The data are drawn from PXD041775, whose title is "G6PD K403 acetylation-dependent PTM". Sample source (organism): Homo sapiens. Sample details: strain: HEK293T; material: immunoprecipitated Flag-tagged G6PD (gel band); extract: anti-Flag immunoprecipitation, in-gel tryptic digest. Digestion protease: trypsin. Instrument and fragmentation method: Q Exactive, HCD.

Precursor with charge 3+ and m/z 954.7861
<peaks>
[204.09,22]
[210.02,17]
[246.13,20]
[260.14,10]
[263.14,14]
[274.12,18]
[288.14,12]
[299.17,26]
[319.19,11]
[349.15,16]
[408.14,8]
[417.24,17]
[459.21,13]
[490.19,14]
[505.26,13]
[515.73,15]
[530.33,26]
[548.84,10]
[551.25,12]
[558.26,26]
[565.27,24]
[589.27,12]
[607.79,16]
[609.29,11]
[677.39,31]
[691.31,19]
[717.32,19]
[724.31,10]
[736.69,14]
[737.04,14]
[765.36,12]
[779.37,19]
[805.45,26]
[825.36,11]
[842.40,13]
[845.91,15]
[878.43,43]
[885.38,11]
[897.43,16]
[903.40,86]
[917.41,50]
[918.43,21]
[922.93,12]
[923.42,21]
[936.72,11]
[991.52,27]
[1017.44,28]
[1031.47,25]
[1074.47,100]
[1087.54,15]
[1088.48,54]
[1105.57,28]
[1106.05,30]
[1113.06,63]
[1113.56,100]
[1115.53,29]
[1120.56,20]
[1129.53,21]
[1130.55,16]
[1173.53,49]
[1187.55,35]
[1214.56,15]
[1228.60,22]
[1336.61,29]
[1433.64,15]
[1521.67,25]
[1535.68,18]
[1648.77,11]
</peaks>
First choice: none found
Observed mass: 2861.336 Da